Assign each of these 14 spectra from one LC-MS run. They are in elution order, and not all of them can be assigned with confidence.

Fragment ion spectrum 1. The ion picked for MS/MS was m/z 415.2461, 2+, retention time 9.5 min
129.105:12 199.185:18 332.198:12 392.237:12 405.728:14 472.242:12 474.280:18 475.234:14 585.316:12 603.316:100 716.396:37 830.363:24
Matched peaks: 474.28 -> y4 | 603.32 -> y5 | 716.40 -> y6 | 585.32 -> y5-H2O
Best hit: ILENGRK, probable
Mods: none
Molecular formula: C35H64N12O11
Taxon: Mus musculus

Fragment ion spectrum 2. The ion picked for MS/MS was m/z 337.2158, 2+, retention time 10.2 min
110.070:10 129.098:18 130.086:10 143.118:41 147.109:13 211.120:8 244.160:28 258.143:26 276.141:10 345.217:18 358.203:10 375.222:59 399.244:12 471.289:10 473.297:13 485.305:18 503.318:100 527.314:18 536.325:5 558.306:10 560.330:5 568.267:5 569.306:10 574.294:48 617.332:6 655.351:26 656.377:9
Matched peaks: none made
Best hit: not identified

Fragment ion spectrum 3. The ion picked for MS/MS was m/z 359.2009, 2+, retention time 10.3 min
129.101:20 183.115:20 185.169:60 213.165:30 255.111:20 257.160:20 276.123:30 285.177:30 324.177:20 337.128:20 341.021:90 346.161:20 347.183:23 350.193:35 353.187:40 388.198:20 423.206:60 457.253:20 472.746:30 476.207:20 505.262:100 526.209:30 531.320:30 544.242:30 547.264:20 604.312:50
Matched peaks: none made
Best hit: unidentified

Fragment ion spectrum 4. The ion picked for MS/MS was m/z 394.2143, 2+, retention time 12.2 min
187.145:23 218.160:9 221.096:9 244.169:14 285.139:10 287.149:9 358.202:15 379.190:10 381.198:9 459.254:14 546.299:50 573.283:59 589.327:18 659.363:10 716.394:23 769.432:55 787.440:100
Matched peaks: 244.17 -> y2 | 358.20 -> y3 | 459.25 -> y4 | 546.30 -> y5 | 659.36 -> y6 | 716.39 -> y7
Best hit: AGISTNPK, probable
Mods: none
Molecular formula: C33H58N10O12
Taxon: Mus musculus

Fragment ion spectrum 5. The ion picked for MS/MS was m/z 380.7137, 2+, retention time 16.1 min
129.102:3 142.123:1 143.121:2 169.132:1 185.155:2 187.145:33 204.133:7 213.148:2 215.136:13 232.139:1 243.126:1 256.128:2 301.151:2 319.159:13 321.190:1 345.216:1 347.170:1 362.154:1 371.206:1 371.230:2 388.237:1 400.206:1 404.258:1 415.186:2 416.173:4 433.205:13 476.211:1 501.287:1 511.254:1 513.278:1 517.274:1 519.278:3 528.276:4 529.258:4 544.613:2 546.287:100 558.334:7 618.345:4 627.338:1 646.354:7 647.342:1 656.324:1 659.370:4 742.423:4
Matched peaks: none made
Best hit: unassigned

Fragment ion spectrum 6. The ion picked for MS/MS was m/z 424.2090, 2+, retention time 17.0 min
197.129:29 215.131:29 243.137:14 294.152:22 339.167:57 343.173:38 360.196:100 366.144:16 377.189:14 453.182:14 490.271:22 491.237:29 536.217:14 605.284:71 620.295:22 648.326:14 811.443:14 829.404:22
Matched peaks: 360.20 -> y3 | 491.24 -> y4 | 605.28 -> y5 | 243.14 -> b2 | 343.17 -> y3-NH3 | 339.17 -> b3-H2O
Best hit: ELNMGQR, likely

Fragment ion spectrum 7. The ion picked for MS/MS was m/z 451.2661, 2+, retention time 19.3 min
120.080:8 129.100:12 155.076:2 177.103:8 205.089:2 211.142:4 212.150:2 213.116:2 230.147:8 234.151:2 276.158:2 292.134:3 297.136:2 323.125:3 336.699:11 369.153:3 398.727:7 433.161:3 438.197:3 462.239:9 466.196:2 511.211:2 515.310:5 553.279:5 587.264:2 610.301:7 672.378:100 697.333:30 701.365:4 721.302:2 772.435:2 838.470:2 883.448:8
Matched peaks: none made
Best hit: none found

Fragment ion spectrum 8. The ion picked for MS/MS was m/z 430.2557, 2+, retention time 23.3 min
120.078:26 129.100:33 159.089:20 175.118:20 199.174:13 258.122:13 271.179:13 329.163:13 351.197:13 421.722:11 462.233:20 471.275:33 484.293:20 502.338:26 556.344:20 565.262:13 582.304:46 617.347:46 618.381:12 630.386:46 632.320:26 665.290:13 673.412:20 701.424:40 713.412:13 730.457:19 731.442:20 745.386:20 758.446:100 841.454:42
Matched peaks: none made
Best hit: not identified

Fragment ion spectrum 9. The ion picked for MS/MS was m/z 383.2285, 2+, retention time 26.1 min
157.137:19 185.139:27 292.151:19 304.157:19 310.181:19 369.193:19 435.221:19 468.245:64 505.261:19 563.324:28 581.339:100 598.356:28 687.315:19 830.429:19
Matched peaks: 310.18 -> y2 | 468.25 -> y4 | 581.34 -> y5 | 563.32 -> y5-H2O | 435.22 -> int. LGTY
Best hit: ALLGTYK, likely

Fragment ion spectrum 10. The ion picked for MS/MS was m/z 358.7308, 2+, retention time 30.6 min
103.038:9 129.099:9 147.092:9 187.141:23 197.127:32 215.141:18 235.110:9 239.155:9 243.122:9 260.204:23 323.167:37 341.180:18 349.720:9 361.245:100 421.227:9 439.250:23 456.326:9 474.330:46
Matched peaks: none made
Best hit: unassigned

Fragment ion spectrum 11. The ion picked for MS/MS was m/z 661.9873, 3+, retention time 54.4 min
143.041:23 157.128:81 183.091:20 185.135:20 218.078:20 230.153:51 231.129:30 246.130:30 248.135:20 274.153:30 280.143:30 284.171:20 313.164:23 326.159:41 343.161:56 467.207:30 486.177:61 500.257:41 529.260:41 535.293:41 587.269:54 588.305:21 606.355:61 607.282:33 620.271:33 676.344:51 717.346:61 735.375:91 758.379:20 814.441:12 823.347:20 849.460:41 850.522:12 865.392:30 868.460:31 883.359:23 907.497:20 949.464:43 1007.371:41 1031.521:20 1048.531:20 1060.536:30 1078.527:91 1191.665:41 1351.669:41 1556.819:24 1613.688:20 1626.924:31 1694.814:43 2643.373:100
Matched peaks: none made
Best hit: unidentified

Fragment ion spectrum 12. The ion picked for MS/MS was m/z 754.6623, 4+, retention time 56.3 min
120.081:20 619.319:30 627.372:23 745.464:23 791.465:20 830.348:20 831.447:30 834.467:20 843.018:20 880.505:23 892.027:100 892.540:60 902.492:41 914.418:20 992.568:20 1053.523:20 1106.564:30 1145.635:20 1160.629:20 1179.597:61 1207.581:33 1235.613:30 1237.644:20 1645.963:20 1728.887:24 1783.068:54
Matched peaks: none made
Best hit: unidentified

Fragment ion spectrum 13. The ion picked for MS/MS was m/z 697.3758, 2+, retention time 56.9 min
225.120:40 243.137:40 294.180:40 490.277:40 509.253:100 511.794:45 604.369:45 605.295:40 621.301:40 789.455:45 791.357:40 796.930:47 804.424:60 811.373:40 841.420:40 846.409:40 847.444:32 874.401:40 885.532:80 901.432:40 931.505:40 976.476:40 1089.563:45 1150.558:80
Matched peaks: none made
Best hit: no confident match

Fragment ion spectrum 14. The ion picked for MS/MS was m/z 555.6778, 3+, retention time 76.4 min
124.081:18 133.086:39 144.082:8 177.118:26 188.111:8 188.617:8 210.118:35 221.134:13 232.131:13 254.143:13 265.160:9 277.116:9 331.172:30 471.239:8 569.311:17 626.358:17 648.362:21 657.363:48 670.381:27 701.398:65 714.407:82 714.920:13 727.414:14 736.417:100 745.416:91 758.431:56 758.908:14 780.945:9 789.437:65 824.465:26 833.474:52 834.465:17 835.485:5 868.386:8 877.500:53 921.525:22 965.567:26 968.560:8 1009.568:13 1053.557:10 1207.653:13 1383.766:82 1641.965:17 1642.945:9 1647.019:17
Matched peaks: none made
Best hit: none found

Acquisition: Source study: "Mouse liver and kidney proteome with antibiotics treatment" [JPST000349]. Species: Mus musculus. The sample: material: liver. The enzyme used for digestion was trypsin. The instrument in this experiment was TripleTOF 5600.